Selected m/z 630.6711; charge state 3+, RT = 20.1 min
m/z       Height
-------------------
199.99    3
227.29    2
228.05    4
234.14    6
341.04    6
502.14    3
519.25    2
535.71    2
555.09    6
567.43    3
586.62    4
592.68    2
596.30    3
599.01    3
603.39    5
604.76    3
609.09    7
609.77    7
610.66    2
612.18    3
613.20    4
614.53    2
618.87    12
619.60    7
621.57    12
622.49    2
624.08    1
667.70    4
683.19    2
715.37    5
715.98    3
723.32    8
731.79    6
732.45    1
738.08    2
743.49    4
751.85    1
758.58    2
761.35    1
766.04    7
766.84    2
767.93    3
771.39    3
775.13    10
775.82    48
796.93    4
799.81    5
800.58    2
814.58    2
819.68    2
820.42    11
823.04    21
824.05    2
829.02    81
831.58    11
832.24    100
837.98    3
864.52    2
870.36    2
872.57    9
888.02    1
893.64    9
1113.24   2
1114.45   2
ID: NLLSQQGIM[Oxidation]KKFHDSK
Confidence: 99%
Chemical formula: C82H136N24O25S | Theoretical neutral mass: 1888.9829 Da | Explained intensity: 58% | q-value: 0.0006 | Protein's organism: Trichococcus patagoniensis | Neutral mass: 1888.991 Da
Peak labels:
228.05,b2
234.14,y2
731.79,y12++
771.39,b13++
775.82,y13++
820.42,b14-NH3++ or b14-H2O++
823.04,y14-H2O++
829.02,b14++
832.24,y14++
872.57,b15++

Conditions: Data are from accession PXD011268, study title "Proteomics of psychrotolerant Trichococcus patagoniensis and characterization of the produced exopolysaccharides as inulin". Sample species: Trichococcus patagoniensis. Conditions of this sample: strain: DSM 18806T; material: cells; treatment: growth at 0 °C; extract: French press lysate, in-gel tryptic digest; fraction: gel slice d. The proteins underwent trypsin digestion. Instrument and fragmentation method: LTQ Orbitrap, CID. Expect fragment mass errors of up to 0.5 m/z.